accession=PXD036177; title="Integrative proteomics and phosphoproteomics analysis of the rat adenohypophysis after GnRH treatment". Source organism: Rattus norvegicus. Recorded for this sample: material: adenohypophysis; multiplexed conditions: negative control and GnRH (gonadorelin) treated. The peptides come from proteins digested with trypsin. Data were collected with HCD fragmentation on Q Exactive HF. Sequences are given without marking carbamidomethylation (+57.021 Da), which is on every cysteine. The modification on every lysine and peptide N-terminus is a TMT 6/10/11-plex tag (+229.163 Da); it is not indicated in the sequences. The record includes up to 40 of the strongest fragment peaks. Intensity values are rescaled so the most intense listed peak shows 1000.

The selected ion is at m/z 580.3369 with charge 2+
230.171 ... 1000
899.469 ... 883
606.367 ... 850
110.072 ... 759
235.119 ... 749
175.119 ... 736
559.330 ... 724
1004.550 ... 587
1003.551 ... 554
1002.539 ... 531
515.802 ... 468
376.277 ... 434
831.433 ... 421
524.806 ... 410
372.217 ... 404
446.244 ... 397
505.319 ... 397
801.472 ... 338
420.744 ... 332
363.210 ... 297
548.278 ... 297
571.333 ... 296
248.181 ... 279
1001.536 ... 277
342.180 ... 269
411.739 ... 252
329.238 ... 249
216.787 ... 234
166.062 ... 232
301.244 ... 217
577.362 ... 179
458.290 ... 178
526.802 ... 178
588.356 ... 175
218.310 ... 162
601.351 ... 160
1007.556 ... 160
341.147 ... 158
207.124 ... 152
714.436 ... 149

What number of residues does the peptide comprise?
Residues: 10.

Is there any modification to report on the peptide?
Nope.

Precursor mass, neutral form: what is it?
1158.659 Da, i.e. (m/z − 1.00728) × 2.

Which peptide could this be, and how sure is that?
{"VSGAGLSPSR": "99%"}

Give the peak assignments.
y(1)	175.119
intact tag	230.171
a(1)	301.244
b(1)	329.238
y(3)-NH3	342.180
y(4)	446.244
y(5)	559.330
parent-H2O²⁺	571.333
b(5)	601.351
b(6)	714.436
b(7)	801.472
y(9)	831.433

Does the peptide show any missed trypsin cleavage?
No, none.